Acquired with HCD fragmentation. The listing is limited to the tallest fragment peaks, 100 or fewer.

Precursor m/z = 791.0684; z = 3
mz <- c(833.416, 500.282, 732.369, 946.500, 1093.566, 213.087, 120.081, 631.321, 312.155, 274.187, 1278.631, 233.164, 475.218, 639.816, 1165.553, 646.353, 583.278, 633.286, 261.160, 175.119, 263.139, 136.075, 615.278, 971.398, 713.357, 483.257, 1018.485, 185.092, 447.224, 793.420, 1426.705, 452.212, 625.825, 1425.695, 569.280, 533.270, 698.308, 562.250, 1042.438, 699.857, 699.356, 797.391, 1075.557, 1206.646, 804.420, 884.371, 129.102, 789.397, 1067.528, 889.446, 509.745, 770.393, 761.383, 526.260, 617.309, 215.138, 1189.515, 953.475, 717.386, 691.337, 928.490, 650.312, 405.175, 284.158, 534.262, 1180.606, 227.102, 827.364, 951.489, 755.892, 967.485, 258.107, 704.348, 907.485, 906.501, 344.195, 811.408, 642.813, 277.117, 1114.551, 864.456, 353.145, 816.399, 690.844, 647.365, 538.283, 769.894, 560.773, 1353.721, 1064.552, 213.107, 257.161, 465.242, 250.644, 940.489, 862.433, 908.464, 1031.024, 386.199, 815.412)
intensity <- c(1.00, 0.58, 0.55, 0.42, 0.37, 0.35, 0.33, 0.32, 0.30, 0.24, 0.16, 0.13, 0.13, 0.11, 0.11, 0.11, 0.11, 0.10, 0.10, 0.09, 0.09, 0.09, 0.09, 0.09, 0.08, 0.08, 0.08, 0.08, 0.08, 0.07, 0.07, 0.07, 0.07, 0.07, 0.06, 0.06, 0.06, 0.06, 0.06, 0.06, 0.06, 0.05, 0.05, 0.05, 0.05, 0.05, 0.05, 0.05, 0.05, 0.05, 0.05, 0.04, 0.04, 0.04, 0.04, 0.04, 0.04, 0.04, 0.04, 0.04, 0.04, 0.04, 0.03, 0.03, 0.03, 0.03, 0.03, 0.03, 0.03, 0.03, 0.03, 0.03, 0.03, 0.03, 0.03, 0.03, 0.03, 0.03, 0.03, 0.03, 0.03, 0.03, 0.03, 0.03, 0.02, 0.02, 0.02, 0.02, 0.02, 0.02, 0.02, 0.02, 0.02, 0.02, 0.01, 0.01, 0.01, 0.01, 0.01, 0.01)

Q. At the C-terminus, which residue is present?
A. R, that is, arginine.

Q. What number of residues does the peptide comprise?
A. Residue count: 20.

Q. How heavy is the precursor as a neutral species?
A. The calculation (m/z − 1.00728) × 3 returns 2370.183 Da.

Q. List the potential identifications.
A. PDVYSAKQEFLFLTTMPEVR - 99%

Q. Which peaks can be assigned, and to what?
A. 175.12 is y1 +R, 274.19 is y2 +V, 500.28 is y4 +PE, 250.64 is y4²⁺, 631.32 is y5 +M, 732.37 is y6 +T, 833.42 is y7 +T, 946.50 is y8 +L, 1093.57 is y9 +F, 1206.65 is y10 +L, 1353.72 is y11 +F, 213.09 is b2 +PD, 312.16 is b3 +V, 475.22 is b4 +Y, 562.25 is b5 +S, 633.29 is b6 +A, 761.38 is b7 +K, 889.45 is b8 +Q, 1018.49 is b9 +E, 509.75 is b9²⁺, 1165.55 is b10 +F, 583.28 is b10²⁺, 1278.63 is b11 +L, 639.82 is b11²⁺, 1425.70 is b12 +F, 713.36 is b12²⁺, 769.89 is b13²⁺ +L, 257.16 is y2-NH3, 386.20 is y3-NH3, 483.26 is y4-NH3, 815.41 is y7-H2O, 928.49 is y8-H2O, 465.24 is y8-NH3²⁺, 1075.56 is y9-H2O, 538.28 is y9-H2O²⁺, 940.49 is y16-NH3²⁺, 615.28 is b6-H2O, 704.35 is b12-H2O²⁺, 811.41 is b14-H2O²⁺, 862.43 is b15-NH3²⁺, 185.09 is a2, 284.16 is a3, 447.22 is a4, 215.14 is LT internal, 227.10 is PE internal, 233.16 is FL-CO internal, 258.11 is QE internal, 261.16 is FL internal, 263.14 is VY internal, 277.12 is EF internal, 405.18 is QEF internal, 533.27 is KQEF internal, 120.08 is immonium F, 136.08 is immonium Y, 1426.71 is b12 isotope